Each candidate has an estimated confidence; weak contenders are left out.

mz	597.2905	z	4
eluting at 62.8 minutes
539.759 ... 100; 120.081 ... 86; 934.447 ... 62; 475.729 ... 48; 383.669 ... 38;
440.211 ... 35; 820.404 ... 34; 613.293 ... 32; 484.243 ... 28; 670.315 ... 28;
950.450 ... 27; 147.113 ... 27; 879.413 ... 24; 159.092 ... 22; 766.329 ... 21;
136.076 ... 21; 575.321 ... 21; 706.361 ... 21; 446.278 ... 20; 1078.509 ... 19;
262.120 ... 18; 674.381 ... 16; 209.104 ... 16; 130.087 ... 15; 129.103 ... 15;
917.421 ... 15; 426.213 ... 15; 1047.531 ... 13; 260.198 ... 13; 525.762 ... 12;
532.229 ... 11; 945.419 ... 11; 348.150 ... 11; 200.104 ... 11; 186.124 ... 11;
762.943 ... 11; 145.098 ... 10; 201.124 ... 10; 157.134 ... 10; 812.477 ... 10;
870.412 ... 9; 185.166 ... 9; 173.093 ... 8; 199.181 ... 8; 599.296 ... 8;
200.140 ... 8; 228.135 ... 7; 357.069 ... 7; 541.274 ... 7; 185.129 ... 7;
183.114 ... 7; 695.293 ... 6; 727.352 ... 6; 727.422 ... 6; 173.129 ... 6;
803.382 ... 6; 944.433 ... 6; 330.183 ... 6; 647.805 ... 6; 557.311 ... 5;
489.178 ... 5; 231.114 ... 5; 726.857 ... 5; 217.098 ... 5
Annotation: Imm-F at 120.081; y(1)-H2O at 129.103; y(1)-NH3 at 130.087; Imm-Y at 136.076; y(1) at 147.113; int. AI-CO at 157.134; Imm-W at 159.092; int. AI at 185.129; int. AQ at 200.104; int. NI-CO at 200.140; b(2) at 209.104; int. NI at 228.135; y(2) at 260.198; int. FN at 262.120; b(6)^2+ at 348.150; b(7)^2+ at 383.669; b(8)^2+ at 440.211; y(3) at 446.278; b(9)^2+ at 475.729; int. NNME at 489.178; b(5) at 532.229; b(10)^2+ at 539.759; y(4)-H2O at 557.311; y(4) at 575.321; b(11)^2+ at 613.293; b(12)^2+ at 670.315; b(6) at 695.293; y(5) at 706.361; b(13)^2+ at 726.857; b(13)^2+ 13C at 727.352; b(7) at 766.329; y(6)-NH3 at 803.382; y(6) at 820.404; b(8) at 879.413; y(7)-NH3 at 917.421; y(7) at 934.447; b(9) at 950.450; y(8) at 1047.531; b(10) at 1078.509
Sequences that fit:
  AHEGHYAIAQFNINNMEWIK: firm
Calculated mass: 2385.1324 Da
Error: +0.2 ppm
Intensity explained: 79%
Cleavages seen: 16 of 19
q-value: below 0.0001

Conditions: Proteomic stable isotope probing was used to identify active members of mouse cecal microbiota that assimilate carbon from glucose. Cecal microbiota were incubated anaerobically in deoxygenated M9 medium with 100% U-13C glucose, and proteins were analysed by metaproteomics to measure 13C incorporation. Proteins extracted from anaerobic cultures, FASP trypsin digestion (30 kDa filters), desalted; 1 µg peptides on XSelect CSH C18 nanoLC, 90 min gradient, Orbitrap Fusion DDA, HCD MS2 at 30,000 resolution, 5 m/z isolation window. The proteins had been digested by trypsin. Instrument: Orbitrap Fusion Lumos, HCD.